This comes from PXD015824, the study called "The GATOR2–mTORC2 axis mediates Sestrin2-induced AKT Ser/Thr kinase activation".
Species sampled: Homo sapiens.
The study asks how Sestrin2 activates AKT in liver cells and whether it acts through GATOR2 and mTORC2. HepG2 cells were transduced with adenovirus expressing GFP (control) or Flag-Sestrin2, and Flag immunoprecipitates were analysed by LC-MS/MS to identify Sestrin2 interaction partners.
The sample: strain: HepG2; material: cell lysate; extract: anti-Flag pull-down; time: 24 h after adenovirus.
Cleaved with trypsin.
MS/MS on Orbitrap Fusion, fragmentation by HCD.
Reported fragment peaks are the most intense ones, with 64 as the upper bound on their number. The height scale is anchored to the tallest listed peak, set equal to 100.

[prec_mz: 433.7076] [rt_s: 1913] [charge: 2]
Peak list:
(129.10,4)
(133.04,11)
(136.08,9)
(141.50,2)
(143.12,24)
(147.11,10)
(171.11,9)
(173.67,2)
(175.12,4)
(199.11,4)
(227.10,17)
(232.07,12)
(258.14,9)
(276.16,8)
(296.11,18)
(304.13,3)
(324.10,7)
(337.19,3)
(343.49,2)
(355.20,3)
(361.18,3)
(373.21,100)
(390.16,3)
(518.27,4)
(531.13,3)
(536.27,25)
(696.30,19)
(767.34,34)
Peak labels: 129.10 y1-H2O | 133.04 immonium C(cam) | 136.08 immonium Y | 143.12 a2 | 147.11 y1 | 171.11 b2 | 199.11 internal PE-CO | 227.10 internal PE | 232.07 internal AC(+57.02) | 258.14 y2-H2O | 276.16 y2 | 296.11 internal C(+57.02)Y-CO | 324.10 internal C(+57.02)Y | 355.20 y3-H2O | 373.21 y3 | 390.16 internal YPE | 518.27 y4-H2O | 536.27 y4 | 696.30 y5 | 767.34 y6
What it could be: {"VAC(+57.02)YPEK": "firm, 99%"}
Modifications: carbamidomethylation on C3
Calculated mass: 865.4004 Da
Matched intensity: 94%
Protein: Sestrin-2 (SESN2, P58004)
Taxon: Homo sapiens
Measured neutral mass: 865.401 Da
Stretches of unproven order: none